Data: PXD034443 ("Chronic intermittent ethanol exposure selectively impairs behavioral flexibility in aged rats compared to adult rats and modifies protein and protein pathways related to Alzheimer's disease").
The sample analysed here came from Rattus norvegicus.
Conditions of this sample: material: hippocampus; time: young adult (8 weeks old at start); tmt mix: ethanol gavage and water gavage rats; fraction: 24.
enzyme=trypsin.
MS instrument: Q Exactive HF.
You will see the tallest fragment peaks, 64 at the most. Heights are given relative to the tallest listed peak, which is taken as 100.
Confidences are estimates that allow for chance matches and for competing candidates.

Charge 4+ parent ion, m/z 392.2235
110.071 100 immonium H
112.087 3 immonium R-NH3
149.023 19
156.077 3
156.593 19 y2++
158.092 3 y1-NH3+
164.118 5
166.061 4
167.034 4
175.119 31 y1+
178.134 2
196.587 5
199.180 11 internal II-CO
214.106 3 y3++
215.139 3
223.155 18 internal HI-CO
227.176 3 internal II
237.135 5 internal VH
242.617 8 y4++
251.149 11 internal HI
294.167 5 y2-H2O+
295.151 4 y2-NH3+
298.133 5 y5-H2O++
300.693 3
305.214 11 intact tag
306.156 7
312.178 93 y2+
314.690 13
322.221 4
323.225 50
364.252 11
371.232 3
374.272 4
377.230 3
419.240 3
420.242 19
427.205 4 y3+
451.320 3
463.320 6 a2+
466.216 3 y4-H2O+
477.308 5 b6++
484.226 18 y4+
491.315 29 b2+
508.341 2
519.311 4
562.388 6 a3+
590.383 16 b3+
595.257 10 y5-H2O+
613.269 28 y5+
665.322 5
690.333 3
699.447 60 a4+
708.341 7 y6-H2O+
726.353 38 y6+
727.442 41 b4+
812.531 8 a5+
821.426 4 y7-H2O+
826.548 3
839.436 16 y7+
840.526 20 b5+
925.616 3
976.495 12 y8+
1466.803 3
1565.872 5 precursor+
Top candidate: (+304.21)-VSVHIIEGDHR
Probability correct: 99%
Modified residues: a TMTpro tag on the N-terminus; Theoretical neutral mass: 1564.8646 Da; Error: +0.2 ppm; Backbone bonds with an ion: 9 of 10; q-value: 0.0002; Organism: Rattus norvegicus; Observed mass: 1564.865 Da